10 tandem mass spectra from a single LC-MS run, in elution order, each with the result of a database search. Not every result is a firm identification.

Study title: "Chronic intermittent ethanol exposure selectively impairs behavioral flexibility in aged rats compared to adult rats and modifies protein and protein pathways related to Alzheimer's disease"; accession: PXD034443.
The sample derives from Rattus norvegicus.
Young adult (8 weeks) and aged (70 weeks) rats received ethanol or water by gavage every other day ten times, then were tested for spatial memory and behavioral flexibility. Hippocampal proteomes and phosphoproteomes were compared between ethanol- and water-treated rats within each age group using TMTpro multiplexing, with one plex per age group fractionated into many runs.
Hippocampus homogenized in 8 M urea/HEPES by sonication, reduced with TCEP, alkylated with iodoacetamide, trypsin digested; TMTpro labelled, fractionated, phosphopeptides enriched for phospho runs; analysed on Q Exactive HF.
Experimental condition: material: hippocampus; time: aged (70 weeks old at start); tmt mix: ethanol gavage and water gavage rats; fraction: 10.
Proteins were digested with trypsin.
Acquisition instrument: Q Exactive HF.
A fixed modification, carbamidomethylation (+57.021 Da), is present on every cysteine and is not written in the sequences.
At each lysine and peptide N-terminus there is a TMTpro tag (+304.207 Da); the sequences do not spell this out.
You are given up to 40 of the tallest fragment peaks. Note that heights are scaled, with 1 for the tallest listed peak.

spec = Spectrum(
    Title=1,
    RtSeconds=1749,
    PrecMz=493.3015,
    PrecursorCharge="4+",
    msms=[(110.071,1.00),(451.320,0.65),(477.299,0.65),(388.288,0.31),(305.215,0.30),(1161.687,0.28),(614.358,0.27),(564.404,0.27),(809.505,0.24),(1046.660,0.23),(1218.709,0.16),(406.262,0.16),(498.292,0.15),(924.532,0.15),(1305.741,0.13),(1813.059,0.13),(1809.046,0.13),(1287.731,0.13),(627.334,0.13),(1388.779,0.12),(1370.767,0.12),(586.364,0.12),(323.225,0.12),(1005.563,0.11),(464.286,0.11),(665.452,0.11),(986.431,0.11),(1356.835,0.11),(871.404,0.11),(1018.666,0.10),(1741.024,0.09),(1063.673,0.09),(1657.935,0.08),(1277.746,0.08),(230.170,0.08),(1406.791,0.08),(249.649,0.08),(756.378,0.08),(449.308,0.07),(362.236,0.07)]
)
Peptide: TAHKN(+0.98)GSTLK (0.99)
Chemical formula: C68[13C]21H151N17[15N]6O25
Protein's organism: Rattus norvegicus
Peak labels:
- 110.071: Imm-H
- 305.215: tag ion
- 406.262: b1+
- 449.308: a2+
- 451.320: y1+
- 477.299: b2+
- 564.404: y2+
- 586.364: a3+
- 614.358: b3+
- 665.452: y3+
- 809.505: y5+
- 924.532: y6+
- 1018.666: a4+
- 1046.660: b4+
- 1161.687: b5+
- 1218.709: b6+
- 1277.746: a7+
- 1287.731: b7-H2O+
- 1305.741: b7+
- 1356.835: y7+
- 1388.779: b8-H2O+
- 1406.791: b8+

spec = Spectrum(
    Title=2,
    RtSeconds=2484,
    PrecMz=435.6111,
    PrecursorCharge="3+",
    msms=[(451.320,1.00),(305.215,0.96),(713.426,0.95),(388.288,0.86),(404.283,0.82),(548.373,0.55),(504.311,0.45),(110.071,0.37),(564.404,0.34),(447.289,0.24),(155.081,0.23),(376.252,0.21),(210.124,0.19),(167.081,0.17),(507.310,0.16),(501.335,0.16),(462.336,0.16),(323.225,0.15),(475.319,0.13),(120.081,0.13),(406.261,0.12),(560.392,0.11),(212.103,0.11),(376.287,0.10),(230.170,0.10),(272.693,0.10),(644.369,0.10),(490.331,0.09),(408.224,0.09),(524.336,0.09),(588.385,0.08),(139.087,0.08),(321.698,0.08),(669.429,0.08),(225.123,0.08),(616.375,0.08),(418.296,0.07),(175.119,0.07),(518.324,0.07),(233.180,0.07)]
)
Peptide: AAGAS(-18.01)PLK (0.85)
Chemical formula: C47[13C]14H103N11[15N]4O15
Protein's organism: Rattus norvegicus
Peak labels:
- 305.215: tag ion
- 376.252: b1+
- 447.289: b2+
- 451.320: y1+
- 504.311: b3+
- 564.404: y2+
- 616.375: a5+
- 644.369: b5+

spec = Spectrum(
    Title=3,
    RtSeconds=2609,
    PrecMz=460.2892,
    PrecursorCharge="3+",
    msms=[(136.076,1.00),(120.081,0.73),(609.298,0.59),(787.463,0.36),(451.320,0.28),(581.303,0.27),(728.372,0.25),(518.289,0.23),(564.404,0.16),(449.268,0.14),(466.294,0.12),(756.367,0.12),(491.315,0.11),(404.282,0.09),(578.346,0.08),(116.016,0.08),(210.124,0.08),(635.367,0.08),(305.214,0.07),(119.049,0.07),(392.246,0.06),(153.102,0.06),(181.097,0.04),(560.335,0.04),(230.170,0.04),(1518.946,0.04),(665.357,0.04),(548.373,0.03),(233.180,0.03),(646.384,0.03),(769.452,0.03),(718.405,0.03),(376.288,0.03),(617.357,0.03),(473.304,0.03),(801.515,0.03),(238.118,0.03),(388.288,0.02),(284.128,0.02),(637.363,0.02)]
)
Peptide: VSSGT(-18.01)PIK (0.85)
Chemical formula: C50[13C]14H109N11[15N]4O17
Protein's organism: Rattus norvegicus
Peak labels:
- 305.214: tag ion
- 376.288: a1+
- 404.282: b1+
- 451.320: y1+
- 473.304: b2-H2O+
- 491.315: b2+
- 560.335: b3-H2O+
- 564.404: y2+
- 578.346: b3+
- 617.357: b4-H2O+
- 635.367: b4+
- 718.405: b5+
- 801.515: y5+

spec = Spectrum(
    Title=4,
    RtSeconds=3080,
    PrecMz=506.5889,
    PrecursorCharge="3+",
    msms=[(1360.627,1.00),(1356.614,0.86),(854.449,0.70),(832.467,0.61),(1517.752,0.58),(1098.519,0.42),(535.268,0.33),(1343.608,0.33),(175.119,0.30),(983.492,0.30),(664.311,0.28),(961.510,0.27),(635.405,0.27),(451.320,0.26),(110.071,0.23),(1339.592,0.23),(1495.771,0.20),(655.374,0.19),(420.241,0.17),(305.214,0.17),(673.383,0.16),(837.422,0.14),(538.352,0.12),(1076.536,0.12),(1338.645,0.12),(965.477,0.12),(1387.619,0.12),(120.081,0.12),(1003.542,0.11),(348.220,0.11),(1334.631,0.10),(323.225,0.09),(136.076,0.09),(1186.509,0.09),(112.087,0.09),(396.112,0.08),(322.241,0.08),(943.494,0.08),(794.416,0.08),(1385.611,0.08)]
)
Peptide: DDEPLYIGNR plus a sodium ion in place of a proton (+21.982 Da), site not determined (0.35)
Peak labels:
- 112.087: Imm-R-NH3
- 136.076: Imm-Y
- 175.119: y1+
- 305.214: tag ion
- 420.241: b1+
- 535.268: b2+
- 832.467: y7+
- 965.477: y8-H2O+
- 983.492: y8+
- 1098.519: y9+
- 1517.752: parent+

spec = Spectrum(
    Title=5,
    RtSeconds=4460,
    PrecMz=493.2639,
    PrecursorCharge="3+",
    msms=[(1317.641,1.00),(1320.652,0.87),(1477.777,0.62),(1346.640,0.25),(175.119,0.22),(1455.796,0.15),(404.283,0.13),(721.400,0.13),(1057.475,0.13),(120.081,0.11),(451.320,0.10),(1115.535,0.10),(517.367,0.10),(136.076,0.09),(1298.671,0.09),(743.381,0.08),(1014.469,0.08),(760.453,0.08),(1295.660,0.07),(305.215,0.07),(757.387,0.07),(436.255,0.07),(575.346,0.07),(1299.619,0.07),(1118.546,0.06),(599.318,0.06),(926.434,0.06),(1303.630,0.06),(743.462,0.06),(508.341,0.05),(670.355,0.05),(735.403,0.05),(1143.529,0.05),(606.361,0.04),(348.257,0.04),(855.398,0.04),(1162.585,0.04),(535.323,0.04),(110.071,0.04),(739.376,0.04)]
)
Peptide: VMAEAFQSLR + a sodium ion in place of a proton (+21.982 Da) (site open) (0.90)
Protein's organism: Rattus norvegicus
Peak labels:
- 120.081: Imm-F
- 175.119: y1+
- 305.215: tag ion
- 404.283: b1+
- 535.323: b2+
- 606.361: b3+
- 721.400: y6+
- 739.376: b4-H2O+
- 757.387: b4+
- 855.398: y7-NH3+
- 926.434: y8-NH3+
- 1057.475: y9-NH3+
- 1477.777: parent+

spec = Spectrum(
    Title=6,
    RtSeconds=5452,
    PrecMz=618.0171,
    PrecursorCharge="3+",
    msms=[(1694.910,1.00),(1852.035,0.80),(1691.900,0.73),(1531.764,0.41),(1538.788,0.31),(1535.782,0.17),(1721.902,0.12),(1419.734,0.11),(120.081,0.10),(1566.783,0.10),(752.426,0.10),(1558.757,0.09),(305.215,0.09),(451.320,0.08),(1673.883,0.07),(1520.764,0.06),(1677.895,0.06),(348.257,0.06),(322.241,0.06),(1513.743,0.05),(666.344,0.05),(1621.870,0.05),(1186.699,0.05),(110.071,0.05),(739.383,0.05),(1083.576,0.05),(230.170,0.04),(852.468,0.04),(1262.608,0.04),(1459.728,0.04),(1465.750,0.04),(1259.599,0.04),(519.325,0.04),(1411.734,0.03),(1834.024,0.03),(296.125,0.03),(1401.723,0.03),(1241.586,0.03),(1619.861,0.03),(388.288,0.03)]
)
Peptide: unidentified

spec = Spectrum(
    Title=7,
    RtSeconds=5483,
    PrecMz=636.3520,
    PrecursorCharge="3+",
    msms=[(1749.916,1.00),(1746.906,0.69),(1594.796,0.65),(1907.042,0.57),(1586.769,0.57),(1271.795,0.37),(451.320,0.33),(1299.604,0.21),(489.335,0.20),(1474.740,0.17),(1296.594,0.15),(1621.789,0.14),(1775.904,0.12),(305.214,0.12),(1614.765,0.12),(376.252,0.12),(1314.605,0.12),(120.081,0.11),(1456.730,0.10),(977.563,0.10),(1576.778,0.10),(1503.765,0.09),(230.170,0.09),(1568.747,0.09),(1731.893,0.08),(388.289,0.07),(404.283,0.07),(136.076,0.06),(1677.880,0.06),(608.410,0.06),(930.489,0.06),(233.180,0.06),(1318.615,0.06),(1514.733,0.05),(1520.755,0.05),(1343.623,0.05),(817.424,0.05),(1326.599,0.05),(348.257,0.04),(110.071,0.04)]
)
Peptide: unidentified

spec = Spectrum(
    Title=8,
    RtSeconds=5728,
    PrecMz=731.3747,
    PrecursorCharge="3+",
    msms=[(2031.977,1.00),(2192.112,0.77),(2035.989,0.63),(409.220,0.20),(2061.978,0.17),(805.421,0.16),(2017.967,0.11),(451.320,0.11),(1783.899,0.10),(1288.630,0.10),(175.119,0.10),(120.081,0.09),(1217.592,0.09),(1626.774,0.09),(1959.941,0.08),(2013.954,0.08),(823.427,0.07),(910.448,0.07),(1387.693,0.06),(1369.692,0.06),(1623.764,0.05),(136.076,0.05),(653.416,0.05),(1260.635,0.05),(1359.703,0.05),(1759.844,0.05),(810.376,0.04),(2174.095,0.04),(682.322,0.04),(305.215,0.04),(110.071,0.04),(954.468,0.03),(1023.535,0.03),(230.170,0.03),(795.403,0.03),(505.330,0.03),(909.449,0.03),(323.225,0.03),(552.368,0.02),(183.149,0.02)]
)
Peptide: none found

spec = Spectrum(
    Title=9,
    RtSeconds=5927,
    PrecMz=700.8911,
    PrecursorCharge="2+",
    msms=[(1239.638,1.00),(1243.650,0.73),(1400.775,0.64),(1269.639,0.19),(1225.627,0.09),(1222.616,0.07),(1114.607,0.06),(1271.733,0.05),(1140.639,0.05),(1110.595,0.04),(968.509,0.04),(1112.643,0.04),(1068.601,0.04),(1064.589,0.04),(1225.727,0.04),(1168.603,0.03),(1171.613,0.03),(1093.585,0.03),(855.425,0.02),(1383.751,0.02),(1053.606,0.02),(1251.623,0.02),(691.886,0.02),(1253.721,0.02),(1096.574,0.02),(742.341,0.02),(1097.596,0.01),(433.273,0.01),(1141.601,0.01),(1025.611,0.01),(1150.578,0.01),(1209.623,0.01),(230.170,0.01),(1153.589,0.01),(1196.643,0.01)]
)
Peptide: none found

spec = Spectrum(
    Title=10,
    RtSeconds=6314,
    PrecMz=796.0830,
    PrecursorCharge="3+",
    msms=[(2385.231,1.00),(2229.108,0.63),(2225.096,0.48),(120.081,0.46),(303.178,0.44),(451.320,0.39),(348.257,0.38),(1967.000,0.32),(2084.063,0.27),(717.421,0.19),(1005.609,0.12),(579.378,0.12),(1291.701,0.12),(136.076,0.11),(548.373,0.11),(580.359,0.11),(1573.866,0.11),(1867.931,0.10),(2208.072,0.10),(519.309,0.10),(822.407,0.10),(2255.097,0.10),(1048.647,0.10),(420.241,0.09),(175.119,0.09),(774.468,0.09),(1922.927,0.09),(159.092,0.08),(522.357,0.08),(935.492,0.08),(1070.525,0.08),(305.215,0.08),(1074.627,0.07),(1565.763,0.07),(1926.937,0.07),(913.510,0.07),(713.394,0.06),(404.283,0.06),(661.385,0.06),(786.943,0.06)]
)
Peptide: none found